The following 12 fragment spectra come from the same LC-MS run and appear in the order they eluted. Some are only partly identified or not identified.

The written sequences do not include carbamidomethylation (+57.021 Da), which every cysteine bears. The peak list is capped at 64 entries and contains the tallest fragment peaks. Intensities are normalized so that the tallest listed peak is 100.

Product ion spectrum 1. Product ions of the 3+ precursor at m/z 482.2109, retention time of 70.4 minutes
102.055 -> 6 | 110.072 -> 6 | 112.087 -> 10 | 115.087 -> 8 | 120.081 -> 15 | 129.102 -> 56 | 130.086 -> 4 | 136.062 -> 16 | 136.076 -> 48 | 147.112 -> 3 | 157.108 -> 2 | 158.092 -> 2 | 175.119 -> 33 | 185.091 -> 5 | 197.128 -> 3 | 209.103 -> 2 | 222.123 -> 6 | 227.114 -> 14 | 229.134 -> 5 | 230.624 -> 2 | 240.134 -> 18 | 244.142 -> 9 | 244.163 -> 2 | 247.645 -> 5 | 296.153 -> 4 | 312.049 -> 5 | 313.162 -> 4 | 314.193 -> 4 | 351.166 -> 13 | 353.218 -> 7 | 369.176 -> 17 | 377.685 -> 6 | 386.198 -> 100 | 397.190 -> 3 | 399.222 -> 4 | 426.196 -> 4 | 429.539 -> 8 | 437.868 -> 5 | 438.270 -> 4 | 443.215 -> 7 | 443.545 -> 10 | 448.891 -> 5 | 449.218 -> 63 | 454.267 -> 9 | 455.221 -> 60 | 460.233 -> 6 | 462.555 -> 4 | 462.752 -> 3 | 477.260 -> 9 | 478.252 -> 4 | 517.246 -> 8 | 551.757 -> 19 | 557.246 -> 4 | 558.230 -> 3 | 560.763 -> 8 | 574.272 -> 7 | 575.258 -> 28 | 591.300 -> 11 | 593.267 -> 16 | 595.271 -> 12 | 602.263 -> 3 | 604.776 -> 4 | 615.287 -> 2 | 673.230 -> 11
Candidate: SRS[+79.9663]FDYNYRR picked at isotope +1 [good]
Matched intensity: 52%
Order taken from the database: S1-R2, F4-D5, Y6-N7, Y8-R9
Fragment assignments:
175.119 y1
247.645 y3^2
386.198 y5^2
517.246 y7^2
244.142 b2
673.230 b5
157.108 y1-H2O
158.092 y1-NH3
314.193 y2-NH3
477.260 y3-NH3
591.300 y4-NH3
296.153 y4-NH3^2
377.685 y5-NH3^2
551.757 y8-H3PO4^2
227.114 b2-NH3
313.162 b3-H3PO4
460.233 b4-H3PO4
575.258 b5-H3PO4
449.218 prec-H3PO4^3
112.087 imm. R-NH3
120.081 imm. F
136.076 imm. Y

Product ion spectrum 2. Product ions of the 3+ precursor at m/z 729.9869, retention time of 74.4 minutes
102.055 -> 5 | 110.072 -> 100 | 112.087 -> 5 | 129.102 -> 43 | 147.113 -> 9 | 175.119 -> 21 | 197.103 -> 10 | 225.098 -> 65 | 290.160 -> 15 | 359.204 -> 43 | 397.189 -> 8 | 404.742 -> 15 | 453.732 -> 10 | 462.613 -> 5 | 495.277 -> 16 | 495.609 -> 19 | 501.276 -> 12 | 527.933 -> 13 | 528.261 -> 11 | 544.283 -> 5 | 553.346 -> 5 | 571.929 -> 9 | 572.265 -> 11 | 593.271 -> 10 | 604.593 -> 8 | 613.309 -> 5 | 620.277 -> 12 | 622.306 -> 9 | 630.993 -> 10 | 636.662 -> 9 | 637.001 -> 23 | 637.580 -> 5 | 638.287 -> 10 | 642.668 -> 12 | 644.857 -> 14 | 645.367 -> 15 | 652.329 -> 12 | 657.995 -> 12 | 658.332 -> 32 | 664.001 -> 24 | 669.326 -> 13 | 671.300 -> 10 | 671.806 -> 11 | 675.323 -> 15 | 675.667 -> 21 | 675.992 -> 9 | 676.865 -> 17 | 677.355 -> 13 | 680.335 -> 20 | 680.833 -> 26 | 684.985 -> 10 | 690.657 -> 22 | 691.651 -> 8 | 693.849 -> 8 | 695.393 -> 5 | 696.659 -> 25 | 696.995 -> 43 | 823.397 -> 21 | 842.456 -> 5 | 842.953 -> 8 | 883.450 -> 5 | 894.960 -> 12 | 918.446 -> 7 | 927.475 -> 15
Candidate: HSLSGSS[+79.9663]PGM[+15.9949]KDIPRT[+79.9663]PSR picked at isotope +2 [tentative]; else HSLS[+79.9663]GSSPGM[+15.9949]KDIPRT[+79.9663]PSR picked at isotope +2 [speculative]; else HSLSGS[+79.9663]SPGM[+15.9949]KDIPRT[+79.9663]PSR picked at isotope +2 [speculative]
These differ only in where the modification sits.
Fragment assignments (first sequence):
175.119 y1
359.204 y3
397.189 y6^2
453.732 y7^2
225.098 b2
695.393 y6-H3PO4
404.742 y7-H3PO4^2
676.865 y12-H3PO4^2
638.287 b7-H3PO4
197.103 a2
696.659 prec-H3PO4^3
110.072 imm. H
112.087 imm. R-NH3
696.995 prec-H3PO4^3 13C

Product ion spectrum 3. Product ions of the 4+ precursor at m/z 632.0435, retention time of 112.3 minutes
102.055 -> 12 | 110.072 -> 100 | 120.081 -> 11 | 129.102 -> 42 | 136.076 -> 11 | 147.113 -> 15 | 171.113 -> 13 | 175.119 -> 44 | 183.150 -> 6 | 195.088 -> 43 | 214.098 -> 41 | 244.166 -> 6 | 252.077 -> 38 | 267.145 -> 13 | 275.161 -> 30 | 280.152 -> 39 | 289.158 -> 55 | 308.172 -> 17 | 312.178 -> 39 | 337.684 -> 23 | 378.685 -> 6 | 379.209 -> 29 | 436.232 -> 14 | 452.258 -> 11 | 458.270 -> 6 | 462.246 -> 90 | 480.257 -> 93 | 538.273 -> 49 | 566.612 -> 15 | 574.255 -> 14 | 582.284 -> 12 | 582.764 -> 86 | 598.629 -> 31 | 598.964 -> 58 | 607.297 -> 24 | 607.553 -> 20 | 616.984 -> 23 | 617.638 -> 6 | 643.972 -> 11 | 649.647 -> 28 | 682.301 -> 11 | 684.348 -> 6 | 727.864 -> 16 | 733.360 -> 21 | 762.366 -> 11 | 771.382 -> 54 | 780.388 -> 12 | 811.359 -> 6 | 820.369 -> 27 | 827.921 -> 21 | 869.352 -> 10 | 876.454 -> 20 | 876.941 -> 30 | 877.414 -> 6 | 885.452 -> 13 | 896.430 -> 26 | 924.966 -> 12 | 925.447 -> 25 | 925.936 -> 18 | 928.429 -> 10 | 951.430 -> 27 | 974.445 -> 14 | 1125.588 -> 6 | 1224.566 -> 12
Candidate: HGLATPPLSSTLRS[+79.9663]PSHS[+79.9663]PEHR picked at isotope +1 [speculative]; else HGLATPPLSS[+79.9663]TLRSPSHS[+79.9663]PEHR picked at isotope +1 [speculative]; else HGLATPPLS[+79.9663]STLRSPSHS[+79.9663]PEHR picked at isotope +1 [speculative]; else HGLATPPLSSTLRS[+79.9663]PS[+79.9663]HSPEHR picked at isotope +1 [speculative]
These differ only in where the modification sits.
Fragment assignments (first sequence):
175.119 y1
312.178 y2
538.273 y4
869.352 y14^2
682.301 y17^3
195.088 b2
308.172 b3
379.209 b4
480.257 b5
289.158 b6^2
337.684 b7^2
607.297 b17^3
928.429 y8-H3PO4
820.369 y14-H3PO4^2
925.447 y16-H3PO4^2
462.246 b5-H2O
280.152 b6-H2O^2
171.113 int. GL
458.270 int. STLR
102.055 imm. E
110.072 imm. H

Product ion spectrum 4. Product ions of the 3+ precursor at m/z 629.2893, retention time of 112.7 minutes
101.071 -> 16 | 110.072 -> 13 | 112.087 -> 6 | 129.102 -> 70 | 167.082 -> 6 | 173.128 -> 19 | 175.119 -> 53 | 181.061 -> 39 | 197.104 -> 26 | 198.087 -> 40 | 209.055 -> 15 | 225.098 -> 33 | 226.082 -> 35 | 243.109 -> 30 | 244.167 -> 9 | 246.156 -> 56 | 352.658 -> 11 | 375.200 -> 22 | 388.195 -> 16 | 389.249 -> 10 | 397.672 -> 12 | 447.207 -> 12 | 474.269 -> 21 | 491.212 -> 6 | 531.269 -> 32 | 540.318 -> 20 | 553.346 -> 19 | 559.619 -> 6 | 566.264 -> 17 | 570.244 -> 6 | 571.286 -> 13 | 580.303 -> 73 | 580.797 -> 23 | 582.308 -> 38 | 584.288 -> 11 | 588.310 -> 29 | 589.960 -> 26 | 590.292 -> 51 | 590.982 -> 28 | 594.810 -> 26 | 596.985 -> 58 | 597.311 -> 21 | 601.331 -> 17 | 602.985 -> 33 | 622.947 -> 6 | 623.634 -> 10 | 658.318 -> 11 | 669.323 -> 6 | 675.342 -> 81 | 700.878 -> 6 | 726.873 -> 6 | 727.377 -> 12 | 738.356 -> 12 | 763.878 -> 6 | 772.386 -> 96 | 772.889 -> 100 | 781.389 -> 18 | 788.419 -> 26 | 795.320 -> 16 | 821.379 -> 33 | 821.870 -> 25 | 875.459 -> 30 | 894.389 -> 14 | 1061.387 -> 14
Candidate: QNPSRCS[+79.9663]VSLSNVEAR picked at isotope +2 [good]; else QNPS[+79.9663]RCSVSLSNVEAR picked at isotope +2 [speculative]
These differ only in where the modification sits.
Matched intensity: 43%
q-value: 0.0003
Order taken from the database: Q1-N2, P3-V8
Fragment assignments (first sequence):
175.119 y1
246.156 y2
375.200 y3
474.269 y4
588.310 y5
675.342 y6
788.419 y7
875.459 y8
821.379 y14^2
243.109 b2
571.286 y5-NH3
658.318 y6-NH3
772.386 y14-H3PO4^2
225.098 b2-H2O
226.082 b2-NH3
566.264 b5-NH3
101.071 a1
622.947 prec-NH3^3
112.087 imm. R-NH3
772.889 y14-H3PO4^2 13C

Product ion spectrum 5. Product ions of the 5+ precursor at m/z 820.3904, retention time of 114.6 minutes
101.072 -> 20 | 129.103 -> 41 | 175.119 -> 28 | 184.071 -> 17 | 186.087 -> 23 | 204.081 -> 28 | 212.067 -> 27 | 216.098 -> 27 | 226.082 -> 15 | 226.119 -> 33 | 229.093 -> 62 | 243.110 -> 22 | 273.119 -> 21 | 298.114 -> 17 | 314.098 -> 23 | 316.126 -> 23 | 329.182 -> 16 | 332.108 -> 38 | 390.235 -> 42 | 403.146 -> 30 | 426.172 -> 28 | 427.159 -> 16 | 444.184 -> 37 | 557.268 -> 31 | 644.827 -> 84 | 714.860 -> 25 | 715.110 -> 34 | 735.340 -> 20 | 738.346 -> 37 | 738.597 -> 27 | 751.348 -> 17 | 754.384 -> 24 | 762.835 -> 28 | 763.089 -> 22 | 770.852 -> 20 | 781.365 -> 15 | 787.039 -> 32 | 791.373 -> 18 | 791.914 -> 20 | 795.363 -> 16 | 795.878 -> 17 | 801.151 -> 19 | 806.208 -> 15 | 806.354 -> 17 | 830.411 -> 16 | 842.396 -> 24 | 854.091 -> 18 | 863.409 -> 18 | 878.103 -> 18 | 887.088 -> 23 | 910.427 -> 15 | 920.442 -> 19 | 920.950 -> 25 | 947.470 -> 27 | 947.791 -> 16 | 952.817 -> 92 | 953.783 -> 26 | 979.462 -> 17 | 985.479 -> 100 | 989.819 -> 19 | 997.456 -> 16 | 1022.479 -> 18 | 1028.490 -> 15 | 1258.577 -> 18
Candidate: NNSQIASGQNQPQAAAGSHQLSMGQPHNAAGPS[+79.9663]PHTLRR picked at isotope +2 [tentative]; else NNSQIASGQNQPQAAAGSHQLS[+79.9663]MGQPHNAAGPSPHTLRR picked at isotope +2 [speculative]; else NNSQIASGQNQPQAAAGS[+79.9663]HQLSMGQPHNAAGPSPHTLRR picked at isotope +2 [speculative]
These differ only in where the modification sits.
Fragment assignments (first sequence):
175.119 y1
390.235 y6^2
795.878 y14^2
997.456 y18^2
791.373 y21^3
1258.577 y23^2
910.427 y26^3
985.479 y28^3
229.093 b2
316.126 b3
444.184 b4
557.268 b5
738.346 y13-H2O^2
212.067 b2-NH3
298.114 b3-H2O
426.172 b4-H2O
427.159 b4-NH3
216.098 int. ASG
226.119 int. AGP
273.119 int. SGQ
329.182 int. SQI
101.072 imm. Q

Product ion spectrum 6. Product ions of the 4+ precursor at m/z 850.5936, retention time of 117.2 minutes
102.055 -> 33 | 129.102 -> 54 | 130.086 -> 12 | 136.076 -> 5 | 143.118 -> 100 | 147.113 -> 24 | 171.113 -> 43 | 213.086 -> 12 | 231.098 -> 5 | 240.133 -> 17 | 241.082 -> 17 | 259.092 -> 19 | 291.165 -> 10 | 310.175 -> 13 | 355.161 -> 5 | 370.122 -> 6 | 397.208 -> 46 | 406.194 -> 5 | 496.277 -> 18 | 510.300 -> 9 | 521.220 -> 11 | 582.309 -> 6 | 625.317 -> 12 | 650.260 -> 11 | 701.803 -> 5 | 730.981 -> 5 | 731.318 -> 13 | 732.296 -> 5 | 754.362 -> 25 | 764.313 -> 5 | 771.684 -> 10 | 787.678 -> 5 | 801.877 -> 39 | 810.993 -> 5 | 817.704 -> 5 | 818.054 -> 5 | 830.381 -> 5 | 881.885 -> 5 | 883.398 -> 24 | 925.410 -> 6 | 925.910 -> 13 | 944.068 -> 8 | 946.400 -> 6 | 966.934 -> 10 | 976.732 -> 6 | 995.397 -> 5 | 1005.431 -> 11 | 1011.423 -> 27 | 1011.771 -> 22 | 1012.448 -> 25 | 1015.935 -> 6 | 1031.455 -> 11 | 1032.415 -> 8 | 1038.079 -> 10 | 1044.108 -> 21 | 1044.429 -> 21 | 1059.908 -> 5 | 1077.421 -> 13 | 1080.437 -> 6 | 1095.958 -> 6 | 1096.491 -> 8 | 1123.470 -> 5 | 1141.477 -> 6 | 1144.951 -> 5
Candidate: AVS[+79.9663]DVHAVKEDRENS[+79.9663]DDTEEEEEEVSYK picked at isotope +1 [tentative]; else AVSDVHAVKEDRENS[+79.9663]DDT[+79.9663]EEEEEEVSYK picked at isotope +1 [speculative]; else AVS[+79.9663]DVHAVKEDRENSDDT[+79.9663]EEEEEEVSYK picked at isotope +1 [speculative]
These differ only in where the modification sits.
Fragment assignments (first sequence):
147.113 y1
310.175 y2
397.208 y3
496.277 y4
625.317 y5
754.362 y6
883.398 y7
1012.448 y8
1141.477 y9
171.113 b2
129.102 y1-H2O
130.086 y1-NH3
1123.470 y9-H2O
240.133 b3-H3PO4
355.161 b4-H3PO4
1015.935 b18-H3PO4^2
1080.437 b19-H3PO4^2
143.118 a2
213.086 int. TE-H2O
231.098 int. TE
241.082 int. EE-H2O
259.092 int. EE
102.055 imm. E
136.076 imm. Y

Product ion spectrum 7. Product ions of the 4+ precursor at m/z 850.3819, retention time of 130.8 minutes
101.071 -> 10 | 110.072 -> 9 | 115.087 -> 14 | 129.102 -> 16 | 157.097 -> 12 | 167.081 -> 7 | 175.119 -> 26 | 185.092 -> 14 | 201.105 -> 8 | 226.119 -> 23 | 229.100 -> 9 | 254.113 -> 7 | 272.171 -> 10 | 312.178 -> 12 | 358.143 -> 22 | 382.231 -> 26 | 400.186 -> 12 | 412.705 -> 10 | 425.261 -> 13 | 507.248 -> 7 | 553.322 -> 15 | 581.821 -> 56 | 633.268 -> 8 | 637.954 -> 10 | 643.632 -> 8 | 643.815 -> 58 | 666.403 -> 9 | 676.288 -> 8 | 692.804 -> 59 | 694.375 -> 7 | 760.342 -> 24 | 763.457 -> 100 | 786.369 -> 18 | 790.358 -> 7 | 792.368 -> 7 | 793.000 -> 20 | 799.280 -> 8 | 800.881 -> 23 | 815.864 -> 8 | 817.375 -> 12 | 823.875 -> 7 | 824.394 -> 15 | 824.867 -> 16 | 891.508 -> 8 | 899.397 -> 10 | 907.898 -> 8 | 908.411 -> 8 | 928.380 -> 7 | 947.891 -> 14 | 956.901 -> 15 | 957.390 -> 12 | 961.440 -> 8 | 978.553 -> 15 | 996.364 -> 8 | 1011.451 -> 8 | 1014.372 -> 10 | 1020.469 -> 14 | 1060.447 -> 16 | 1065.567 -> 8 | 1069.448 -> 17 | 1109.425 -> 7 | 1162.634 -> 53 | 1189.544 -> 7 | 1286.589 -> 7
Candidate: EESHSNDQSPQIRAS[+79.9663]PS[+79.9663]PQPSSQPLQIHR picked at isotope +1 [good]; else EESHSNDQS[+79.9663]PQIRASPS[+79.9663]PQPSSQPLQIHR picked at isotope +1 [speculative]
These differ only in where the modification sits.
Matched intensity: 52%
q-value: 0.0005
Order taken from the database: E1-D7, P10-A14, S15-S17, P18-Q19
Fragment assignments (first sequence):
175.119 y1
312.178 y2
425.261 y3
553.322 y4
666.403 y5
763.457 y6
382.231 y6^2
891.508 y7
978.553 y8
1065.567 y9
1162.634 y10
581.821 y10^2
694.375 y12^2
824.394 y21^3
799.280 b7
1014.372 b9
790.358 b14^2
996.364 b9-H2O
824.867 b15-H3PO4^2
956.901 b17-H3PO4^2
1069.448 b19-H3PO4^2
1109.425 b19-H2O^2
157.097 int. SP-CO
167.081 int. SP-H2O
185.092 int. SP
226.119 int. PQ
400.186 int. QPSS
101.071 imm. Q
110.072 imm. H

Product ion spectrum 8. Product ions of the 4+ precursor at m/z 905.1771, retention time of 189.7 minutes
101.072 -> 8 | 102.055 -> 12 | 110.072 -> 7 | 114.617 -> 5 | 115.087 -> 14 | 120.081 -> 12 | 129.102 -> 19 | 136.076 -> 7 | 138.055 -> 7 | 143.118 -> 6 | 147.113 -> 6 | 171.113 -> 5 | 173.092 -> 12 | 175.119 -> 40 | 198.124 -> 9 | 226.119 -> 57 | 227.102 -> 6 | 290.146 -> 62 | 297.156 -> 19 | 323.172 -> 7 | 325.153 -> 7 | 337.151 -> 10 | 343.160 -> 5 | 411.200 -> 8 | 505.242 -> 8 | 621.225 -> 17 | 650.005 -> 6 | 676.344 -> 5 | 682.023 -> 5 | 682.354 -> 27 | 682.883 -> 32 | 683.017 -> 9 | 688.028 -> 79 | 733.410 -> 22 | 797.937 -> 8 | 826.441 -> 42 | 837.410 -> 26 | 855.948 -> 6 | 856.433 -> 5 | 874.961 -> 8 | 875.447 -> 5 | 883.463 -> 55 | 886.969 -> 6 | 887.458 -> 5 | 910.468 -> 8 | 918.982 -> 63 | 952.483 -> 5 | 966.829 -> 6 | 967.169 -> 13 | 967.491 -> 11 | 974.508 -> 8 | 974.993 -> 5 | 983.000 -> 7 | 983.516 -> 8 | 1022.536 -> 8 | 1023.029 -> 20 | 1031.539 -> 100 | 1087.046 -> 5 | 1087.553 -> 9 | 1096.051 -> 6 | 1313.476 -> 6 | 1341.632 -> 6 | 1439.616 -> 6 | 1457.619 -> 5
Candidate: TAST[+79.9663]PT[+79.9663]PPQTGGGLEPQANGETPQVAVIVRPDDR picked at isotope +1 [tentative]; else TAS[+79.9663]TPT[+79.9663]PPQTGGGLEPQANGETPQVAVIVRPDDR picked at isotope +1 [speculative]; else TAST[+79.9663]PTPPQT[+79.9663]GGGLEPQANGETPQVAVIVRPDDR picked at isotope +1 [speculative]
These differ only in where the modification sits.
Fragment assignments (first sequence):
175.119 y1
290.146 y2
682.883 y12^2
733.410 y13^2
797.937 y14^2
826.441 y15^2
883.463 y16^2
918.982 y17^2
1031.539 y19^2
688.028 y19^3
1096.051 y20^2
966.829 y28^3
173.092 b2
1313.476 b13
910.468 y17-NH3^2
1022.536 y19-H2O^2
1023.029 y19-NH3^2
1087.046 y20-H2O^2
1087.553 y20-NH3^2
343.160 b4-H3PO4
621.225 b6-H3PO4
1457.619 b15-H3PO4
143.118 int. GL-CO
171.113 int. GL
198.124 int. PQ-CO
226.119 int. PQ
227.102 int. EP
297.156 int. PQA
323.172 int. PPQ
411.200 int. PQAN
101.072 imm. Q
102.055 imm. E
967.169 y28^3 13C

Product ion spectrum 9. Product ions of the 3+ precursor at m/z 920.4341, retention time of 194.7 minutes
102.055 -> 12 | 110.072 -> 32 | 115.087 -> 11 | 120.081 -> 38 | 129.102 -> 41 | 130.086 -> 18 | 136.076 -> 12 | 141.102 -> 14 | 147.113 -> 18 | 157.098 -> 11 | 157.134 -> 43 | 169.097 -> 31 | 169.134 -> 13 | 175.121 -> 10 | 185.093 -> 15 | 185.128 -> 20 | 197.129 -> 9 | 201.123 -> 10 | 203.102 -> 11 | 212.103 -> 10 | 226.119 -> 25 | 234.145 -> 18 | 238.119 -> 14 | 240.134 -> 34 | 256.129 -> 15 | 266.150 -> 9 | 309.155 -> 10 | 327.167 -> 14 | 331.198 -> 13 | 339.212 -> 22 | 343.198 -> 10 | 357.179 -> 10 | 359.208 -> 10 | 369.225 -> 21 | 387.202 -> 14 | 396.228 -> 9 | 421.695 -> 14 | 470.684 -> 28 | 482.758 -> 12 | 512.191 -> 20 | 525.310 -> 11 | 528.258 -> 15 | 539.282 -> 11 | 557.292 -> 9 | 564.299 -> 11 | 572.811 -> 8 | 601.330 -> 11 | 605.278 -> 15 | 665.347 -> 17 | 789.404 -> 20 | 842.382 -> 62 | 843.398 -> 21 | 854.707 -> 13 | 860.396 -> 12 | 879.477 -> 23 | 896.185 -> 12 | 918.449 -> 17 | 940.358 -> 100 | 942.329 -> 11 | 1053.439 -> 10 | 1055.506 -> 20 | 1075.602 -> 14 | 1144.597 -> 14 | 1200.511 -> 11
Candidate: AIGTACTLDKLSSPAAFLPACNS[+79.9663]PSK picked at isotope +2 [good]
Matched intensity: 49%
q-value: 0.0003
Order taken from the database: A1-I2, G3-T4, A5-L11, S12-A16, P19-S23
Fragment assignments:
147.113 y1
234.145 y2
331.198 y3
940.358 y8
470.684 y8^2
1053.439 y9
1200.511 y10
185.128 b2
343.198 b4
1144.597 b11
572.811 b11^2
129.102 y1-H2O
130.086 y1-NH3
157.098 y3-H2O^2
842.382 y8-H3PO4
421.695 y8-H3PO4^2
396.228 b5-H2O
157.134 a2
238.119 int. SPA-H2O
240.134 int. PAA
256.129 int. SPA
327.167 int. SPAA
387.202 int. PAAF
120.081 imm. F

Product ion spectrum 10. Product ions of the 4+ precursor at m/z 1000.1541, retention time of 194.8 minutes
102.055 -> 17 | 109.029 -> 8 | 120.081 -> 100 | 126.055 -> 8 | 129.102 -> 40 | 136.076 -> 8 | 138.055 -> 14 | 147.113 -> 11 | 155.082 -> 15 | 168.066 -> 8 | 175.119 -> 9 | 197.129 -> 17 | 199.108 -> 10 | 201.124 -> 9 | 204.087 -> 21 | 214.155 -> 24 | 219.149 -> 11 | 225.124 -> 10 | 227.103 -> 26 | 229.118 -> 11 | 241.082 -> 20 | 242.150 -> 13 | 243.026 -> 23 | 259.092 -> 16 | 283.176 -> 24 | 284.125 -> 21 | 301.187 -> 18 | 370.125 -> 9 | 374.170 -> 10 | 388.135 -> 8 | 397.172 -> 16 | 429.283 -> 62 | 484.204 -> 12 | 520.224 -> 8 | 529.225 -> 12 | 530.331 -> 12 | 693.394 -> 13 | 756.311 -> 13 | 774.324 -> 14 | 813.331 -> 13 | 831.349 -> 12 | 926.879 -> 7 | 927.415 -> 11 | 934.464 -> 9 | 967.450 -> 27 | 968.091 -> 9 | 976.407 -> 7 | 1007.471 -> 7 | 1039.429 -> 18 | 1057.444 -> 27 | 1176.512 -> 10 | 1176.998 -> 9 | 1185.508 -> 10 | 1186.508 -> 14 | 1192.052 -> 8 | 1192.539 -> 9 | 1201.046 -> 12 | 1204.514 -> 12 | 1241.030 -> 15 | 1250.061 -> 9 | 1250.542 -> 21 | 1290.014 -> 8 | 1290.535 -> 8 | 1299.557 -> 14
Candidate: QLGDSSGEGPEFVEEEEEVALRS[+79.9663]DS[+79.9663]EGS[+79.9663]DYTPGKK [fair]
Fragment assignments:
147.113 y1
429.283 y4
530.331 y5
693.394 y6
242.150 b2
774.324 b8
831.349 b9
1057.444 b11
1204.514 b12
129.102 y1-H2O
934.464 y9-H3PO4
926.879 y16-H3PO4^2
976.407 y17-H3PO4^2
225.124 b2-NH3
397.172 b4-NH3
484.204 b5-NH3
756.311 b8-H2O
813.331 b9-H2O
1039.429 b11-H2O
1186.508 b12-H2O
214.155 a2
1176.512 a12
155.082 int. GP
199.108 int. TP
201.124 int. VE-CO
227.103 int. PE
229.118 int. VE
241.082 int. EE-H2O
259.092 int. EE
283.176 int. PGK
284.125 int. EGP
370.125 int. EEE-H2O
374.170 int. PEF
388.135 int. EEE
102.055 imm. E
120.081 imm. F
136.076 imm. Y

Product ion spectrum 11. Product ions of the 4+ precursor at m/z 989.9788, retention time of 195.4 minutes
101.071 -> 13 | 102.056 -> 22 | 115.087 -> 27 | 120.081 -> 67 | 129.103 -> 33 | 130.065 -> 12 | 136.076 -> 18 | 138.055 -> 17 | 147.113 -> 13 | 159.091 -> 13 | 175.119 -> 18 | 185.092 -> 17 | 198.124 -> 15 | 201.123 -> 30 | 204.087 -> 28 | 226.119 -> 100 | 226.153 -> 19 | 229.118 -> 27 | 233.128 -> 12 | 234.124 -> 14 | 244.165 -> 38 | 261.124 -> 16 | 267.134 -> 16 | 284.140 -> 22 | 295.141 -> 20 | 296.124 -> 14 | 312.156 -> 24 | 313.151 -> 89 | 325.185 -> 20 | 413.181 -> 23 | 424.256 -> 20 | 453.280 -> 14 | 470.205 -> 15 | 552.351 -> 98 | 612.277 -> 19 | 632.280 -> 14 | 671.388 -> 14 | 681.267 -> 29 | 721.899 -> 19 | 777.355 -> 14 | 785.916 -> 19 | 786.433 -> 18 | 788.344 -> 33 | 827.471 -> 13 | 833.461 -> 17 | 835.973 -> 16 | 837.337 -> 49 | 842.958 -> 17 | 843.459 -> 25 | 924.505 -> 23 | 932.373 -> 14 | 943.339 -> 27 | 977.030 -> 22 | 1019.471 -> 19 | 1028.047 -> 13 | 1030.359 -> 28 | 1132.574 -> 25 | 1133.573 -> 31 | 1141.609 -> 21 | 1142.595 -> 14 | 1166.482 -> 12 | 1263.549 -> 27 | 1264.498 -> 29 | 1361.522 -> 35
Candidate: EVTPYIKKPSLVSDLPWEGAAPQSPSFSGSEDSGS[+79.9663]PK picked at isotope +2 [tentative]; else EVTPYIKKPSLVSDLPWEGAAPQSPSFSGSEDS[+79.9663]GSPK picked at isotope +2 [speculative]; else EVTPYIKKPSLVSDLPWEGAAPQSPSFSGS[+79.9663]EDSGSPK picked at isotope +2 [speculative]
These differ only in where the modification sits.
Fragment assignments (first sequence):
147.113 y1
244.165 y2
943.339 y9
1361.522 y13
681.267 y13^2
837.337 y16^2
229.118 b2
835.973 b15^2
1141.609 b21^2
129.103 y1-H2O
226.153 y2-H2O
788.344 y8-H3PO4
1263.549 y13-H3PO4
632.280 y13-H3PO4^2
312.156 b3-H2O
102.056 a1
201.123 a2
295.141 int. PQS-H2O
313.151 int. PQS
413.181 int. PWE
470.205 int. PWEG
612.277 int. PWEGAA
101.071 imm. Q
120.081 imm. F
136.076 imm. Y
159.091 imm. W

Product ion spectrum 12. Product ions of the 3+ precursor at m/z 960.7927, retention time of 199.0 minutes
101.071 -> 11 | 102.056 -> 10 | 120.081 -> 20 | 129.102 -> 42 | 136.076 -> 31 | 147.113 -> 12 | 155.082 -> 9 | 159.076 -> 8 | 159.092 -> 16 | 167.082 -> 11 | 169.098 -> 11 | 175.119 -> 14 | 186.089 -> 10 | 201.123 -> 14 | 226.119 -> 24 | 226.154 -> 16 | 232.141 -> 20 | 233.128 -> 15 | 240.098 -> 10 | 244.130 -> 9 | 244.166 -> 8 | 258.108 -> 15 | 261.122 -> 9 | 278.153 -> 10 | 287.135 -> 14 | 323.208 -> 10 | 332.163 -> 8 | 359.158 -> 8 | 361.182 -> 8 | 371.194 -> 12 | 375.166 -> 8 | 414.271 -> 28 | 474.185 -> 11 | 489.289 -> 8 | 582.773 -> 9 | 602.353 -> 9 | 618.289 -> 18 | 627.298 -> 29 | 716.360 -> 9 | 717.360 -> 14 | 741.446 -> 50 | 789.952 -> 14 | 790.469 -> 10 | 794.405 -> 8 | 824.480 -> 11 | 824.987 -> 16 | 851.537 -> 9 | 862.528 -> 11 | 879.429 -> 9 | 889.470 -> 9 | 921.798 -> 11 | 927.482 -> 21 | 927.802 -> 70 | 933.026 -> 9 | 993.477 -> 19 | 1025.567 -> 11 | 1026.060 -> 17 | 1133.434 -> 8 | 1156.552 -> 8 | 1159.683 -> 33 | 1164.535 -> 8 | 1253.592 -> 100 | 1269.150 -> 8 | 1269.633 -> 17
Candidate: TSSISGPLSPAY[+79.9663]TGQVPYNYNQLEGR picked at isotope +1 [speculative]; else TSSISGPLS[+79.9663]PAYTGQVPYNYNQLEGR picked at isotope +1 [speculative]; else TS[+79.9663]SISGPLSPAYTGQVPYNYNQLEGR picked at isotope +1 [speculative]; else TSS[+79.9663]ISGPLSPAYTGQVPYNYNQLEGR picked at isotope +1 [speculative]
These differ only in where the modification sits.
Fragment assignments (first sequence):
175.119 y1
232.141 y2
361.182 y3
716.360 y6
879.429 y7
993.477 y8
1156.552 y9
1253.592 y10
627.298 y10^2
927.482 b10
618.289 y10-H2O^2
258.108 b3-H2O
371.194 b4-H2O
927.802 prec-H3PO4^3
287.135 int. TGQ
375.166 int. PYN
101.071 imm. Q
102.056 imm. E
136.076 imm. Y
717.360 y6 13C

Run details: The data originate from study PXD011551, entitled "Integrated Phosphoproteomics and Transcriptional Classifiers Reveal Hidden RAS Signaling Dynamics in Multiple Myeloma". Sample organism: Homo sapiens. Experimental condition: health: multiple myeloma; strain: MM.1S; extract: phosphopeptide enrichment (Fe3+-IMAC). Proteins were cut into peptides with trypsin. Spectra were acquired by HCD fragmentation; the instrument was Q Exactive Plus.